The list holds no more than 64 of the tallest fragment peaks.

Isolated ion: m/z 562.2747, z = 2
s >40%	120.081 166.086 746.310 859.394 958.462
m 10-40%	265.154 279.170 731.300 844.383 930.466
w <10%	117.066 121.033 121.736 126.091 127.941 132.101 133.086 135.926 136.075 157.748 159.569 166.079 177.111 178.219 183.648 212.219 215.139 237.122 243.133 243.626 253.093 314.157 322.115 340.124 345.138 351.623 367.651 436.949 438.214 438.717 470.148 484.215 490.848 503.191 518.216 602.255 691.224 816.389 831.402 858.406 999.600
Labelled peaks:
- 120.081: Imm-F
- 166.086: y(1)
- 265.154: y(2)
- 484.215: b(4)
- 746.310: b(6)
- 831.402: a(7)
- 859.394: b(7)
- 930.466: a(8)
- 958.462: b(8)
Suggested sequence: [Gln->pyro-Glu]-QESRFDIVF [high]
Molecular formula: C52H74N12O16; Residues whose order the peaks leave open: Q1-R4, F5-D6
Probably mixed in: DHSYVELFL/2 at m/z 561.78, with y(1) 132.101, b(2) 253.093, y(2) 279.170, b(3) 340.124, b(4) 503.191, b(5) 602.255, b(6) 731.300, b(7) 844.383

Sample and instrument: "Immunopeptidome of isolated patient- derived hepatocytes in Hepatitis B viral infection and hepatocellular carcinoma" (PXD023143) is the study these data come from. The material is from Homo sapiens. Conditions of this sample: extract: HLA-I bound peptides (immunoprecipitation). Enzyme: none (no digestion step). Acquired on Orbitrap Fusion Lumos with HCD.